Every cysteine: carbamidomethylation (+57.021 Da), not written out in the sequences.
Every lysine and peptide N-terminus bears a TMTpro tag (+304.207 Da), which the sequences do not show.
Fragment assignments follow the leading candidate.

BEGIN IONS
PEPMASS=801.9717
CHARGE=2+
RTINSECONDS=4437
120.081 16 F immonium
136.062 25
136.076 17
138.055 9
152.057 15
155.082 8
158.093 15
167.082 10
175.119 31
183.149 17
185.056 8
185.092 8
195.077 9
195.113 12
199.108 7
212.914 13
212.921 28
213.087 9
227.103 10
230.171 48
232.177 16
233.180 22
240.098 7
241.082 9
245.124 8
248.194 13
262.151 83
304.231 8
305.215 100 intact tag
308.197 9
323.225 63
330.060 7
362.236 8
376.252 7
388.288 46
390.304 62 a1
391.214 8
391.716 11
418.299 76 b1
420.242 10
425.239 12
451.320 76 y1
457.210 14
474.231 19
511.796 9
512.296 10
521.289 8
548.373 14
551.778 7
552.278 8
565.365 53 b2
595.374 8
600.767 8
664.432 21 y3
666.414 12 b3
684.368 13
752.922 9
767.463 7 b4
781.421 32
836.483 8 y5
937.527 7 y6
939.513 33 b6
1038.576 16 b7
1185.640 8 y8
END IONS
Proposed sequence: IFTTGDVNK
Certainty: 0.99
Protein: Mitochondrial adenyl nucleotide antiporter SLC25A24 (Slc25a24, Q8BMD8) | Protein positions: 63-71 | Residues the ladder does not order: G5-D6

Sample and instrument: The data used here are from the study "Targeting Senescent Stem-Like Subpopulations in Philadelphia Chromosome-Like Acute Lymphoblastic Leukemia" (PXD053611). organism=Mus musculus. Cells were lysed, digested, desalted and labelled with TMT16, then pooled. The pool was separated by high-pH HPLC into 40 fractions concatenated to 20. Phosphopeptides were enriched with TiO2 and analysed on a Q Exactive HF. Sample conditions: run type: fraction series; material: leukemia cells from xenograft; health: CRLF2-rearranged Ph-like B-cell acute lymphoblastic leukemia; treatment: ruxolitinib in vivo; extract: TiO2 phosphopeptide enrichment; mixed channels: ruxolitinib 0, 3, 7, 28, 56 days in two xenograft models; fraction: 17. The enzyme used for digestion was trypsin. Spectra from Q Exactive HF, fragmentation method HCD.